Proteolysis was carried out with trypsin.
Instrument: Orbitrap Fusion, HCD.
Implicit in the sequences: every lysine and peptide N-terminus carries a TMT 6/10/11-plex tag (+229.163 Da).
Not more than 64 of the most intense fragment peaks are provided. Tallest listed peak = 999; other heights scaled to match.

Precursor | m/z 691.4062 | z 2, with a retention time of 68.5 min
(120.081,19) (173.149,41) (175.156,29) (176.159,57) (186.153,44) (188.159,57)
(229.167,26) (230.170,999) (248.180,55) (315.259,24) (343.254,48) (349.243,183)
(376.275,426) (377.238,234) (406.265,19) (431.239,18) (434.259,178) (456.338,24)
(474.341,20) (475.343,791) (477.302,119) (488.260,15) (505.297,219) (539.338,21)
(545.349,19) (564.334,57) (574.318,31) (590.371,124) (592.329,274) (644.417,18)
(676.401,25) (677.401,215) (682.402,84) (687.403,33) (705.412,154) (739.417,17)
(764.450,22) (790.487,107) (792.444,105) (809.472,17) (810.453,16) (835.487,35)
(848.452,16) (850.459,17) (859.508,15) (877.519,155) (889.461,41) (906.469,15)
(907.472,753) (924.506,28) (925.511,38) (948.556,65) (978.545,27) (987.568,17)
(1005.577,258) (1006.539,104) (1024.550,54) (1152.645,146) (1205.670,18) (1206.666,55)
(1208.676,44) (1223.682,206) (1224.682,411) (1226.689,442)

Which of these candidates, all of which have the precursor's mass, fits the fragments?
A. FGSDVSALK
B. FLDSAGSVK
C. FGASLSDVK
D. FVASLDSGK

Answer: C
The b and y ions that match come to 6 for A, 6 for B, 16 for C and 5 for D.

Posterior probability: 0.99
Matched peaks: tag ion (230.17), y2 (475.34), b7 (907.47), y1 (376.28), b4 (592.33), y8 (1005.58), b1 (377.24), b3 (505.30), y4 (677.40), a1 (349.24), b2 (434.26), y6 (877.52), b5 (705.41), y3 (590.37), a3 (477.30), y5 (790.49), b6 (792.44), b8 (1006.54), p-H2O++ (682.40), y7 (948.56), a4 (564.33), b7-H2O (889.46), b5-H2O (687.40), b4-H2O (574.32), a8 (978.55), a6 (764.45), a2 (406.27), F immonium (120.08), y8-H2O (987.57), y6-H2O (859.51)